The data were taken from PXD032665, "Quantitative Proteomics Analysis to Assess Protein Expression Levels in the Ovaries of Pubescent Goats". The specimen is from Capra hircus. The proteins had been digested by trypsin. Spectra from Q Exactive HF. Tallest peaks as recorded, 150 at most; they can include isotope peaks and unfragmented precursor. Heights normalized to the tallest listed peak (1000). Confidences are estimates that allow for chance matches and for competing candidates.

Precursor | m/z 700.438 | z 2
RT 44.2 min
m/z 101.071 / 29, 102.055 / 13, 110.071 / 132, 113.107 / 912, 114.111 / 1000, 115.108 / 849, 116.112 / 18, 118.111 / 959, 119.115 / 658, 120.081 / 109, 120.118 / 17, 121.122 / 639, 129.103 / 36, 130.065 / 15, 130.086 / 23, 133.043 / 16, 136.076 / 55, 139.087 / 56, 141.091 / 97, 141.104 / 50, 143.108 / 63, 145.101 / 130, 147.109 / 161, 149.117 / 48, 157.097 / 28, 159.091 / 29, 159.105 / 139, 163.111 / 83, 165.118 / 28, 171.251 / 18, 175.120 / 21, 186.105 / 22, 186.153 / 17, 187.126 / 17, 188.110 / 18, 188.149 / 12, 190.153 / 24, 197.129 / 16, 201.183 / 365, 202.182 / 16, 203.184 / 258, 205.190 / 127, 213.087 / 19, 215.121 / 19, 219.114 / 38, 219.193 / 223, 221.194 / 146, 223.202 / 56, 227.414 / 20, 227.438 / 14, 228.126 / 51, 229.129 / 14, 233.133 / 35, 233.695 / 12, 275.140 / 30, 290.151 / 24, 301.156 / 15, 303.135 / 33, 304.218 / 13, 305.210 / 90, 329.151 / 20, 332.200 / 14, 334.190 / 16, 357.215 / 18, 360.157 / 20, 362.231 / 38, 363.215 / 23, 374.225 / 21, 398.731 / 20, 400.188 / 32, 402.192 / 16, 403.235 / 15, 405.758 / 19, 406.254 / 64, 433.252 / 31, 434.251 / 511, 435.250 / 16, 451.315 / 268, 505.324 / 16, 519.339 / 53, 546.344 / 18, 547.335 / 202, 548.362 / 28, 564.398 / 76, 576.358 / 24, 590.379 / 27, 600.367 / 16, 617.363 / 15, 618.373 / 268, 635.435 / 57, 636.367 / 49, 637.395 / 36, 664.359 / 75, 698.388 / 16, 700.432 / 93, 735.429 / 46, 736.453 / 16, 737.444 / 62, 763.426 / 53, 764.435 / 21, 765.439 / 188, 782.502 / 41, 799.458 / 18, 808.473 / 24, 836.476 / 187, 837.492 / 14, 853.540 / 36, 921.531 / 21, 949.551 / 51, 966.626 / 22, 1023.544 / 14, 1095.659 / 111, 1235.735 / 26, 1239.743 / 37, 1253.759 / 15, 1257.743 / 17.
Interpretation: (+304.21)-EIAFAIK(+304.21) [secure]
Modified residues: an iTRAQ 8-plex tag on the N-terminus and an iTRAQ 8-plex tag on K7 | Calculated monoisotopic mass: 1398.8696 Da | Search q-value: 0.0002 | Order not shown by the fragments: none
Peak annotations: immonium E = 102.055; reporter = 113.107; reporter = 114.111; reporter = 115.108; reporter = 116.112; reporter = 118.111; reporter = 119.115; reporter = 120.118; reporter = 121.122; cleaved tag = 305.210; int(IAFA) = 403.235; a1 = 406.254; b1 = 434.251; y1 = 451.315; a2 = 519.339; b2 = 547.335; y2 = 564.398; a3 = 590.379; b3-H2O = 600.367; b3 = 618.373; y3 = 635.435; a4 = 737.444; b4 = 765.439; y4 = 782.502; b5 = 836.476; y5 = 853.540; b6 = 949.551; y6 = 966.626